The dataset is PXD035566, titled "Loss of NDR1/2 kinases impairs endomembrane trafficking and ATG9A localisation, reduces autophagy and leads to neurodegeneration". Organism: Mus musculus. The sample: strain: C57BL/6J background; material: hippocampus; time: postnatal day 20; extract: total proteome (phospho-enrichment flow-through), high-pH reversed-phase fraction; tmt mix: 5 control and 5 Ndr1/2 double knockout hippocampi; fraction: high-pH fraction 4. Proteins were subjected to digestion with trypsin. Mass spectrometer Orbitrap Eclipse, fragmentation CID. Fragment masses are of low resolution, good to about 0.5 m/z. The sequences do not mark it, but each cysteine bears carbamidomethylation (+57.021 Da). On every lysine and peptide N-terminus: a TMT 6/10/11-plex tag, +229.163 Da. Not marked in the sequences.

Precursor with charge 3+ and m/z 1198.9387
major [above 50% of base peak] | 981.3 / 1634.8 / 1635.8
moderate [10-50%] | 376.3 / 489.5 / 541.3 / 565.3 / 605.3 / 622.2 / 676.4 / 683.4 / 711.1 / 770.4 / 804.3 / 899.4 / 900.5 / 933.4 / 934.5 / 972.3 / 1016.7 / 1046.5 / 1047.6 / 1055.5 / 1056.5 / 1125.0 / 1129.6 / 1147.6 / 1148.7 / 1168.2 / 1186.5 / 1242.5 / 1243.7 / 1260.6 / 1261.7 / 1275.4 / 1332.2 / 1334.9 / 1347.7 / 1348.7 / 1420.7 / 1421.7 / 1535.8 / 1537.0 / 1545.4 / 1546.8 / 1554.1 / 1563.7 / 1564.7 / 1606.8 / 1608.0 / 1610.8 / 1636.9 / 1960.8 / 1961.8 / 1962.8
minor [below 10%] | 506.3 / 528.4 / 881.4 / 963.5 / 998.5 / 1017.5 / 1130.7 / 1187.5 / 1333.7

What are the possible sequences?
FEVAQELTLSSEAPQEADSFMGVESGHIK 0.99

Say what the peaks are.
376.3,y1
506.3,b2
528.4,y8++
605.3,b3
622.2,y15+++
676.4,b4
683.4,y4
711.1,y11++
770.4,y5
804.3,b5
881.4,y6-H2O
899.4,y6
900.5,y6 M+1
933.4,b6
934.5,b6 M+1
981.3,y16++
998.5,y7
1016.7,y17++
1046.5,b7
1047.6,b7 M+1
1055.5,y8
1056.5,y8 M+1
1125.0,y19++
1129.6,b8-H2O
1130.7,b8-H2O M+1
1147.6,b8
1148.7,b8 M+1
1168.2,y20++
1186.5,y9
1187.5,y9 M+1
1242.5,b9-H2O
1243.7,b9-H2O M+1
1260.6,b9
1261.7,b9 M+1
1275.4,y22++
1332.2,y23++
1333.7,y10
1347.7,b10
1348.7,b23++
1420.7,y11
1421.7,y11 M+1
1535.8,y12 or a12
1545.4,y27++
1546.8,b12-NH3
1554.1,b27++
1563.7,b12
1564.7,b12 M+1
1606.8,y13 or a13
1634.8,b13
1635.8,b13 M+1
1960.8,y16
1961.8,y16 M+1

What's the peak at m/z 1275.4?
m/z 1275.4 represents y22++, namely the last 22 residues (TLSSEAPQEADSFMGVESGHIK), charge 2+.

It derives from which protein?
Microtubule-associated protein 2 (Map2, P20357), residues 1078 to 1106.

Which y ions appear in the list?
y1, y4, y5, y6, y7, y8, y9, y10, y11, y15, y16, y17, y19, y20, y22, y23 and y27.

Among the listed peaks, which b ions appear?
b2, b3, b4, b5, b6, b7, b8, b9, b10, b12, b13, b23 and b27.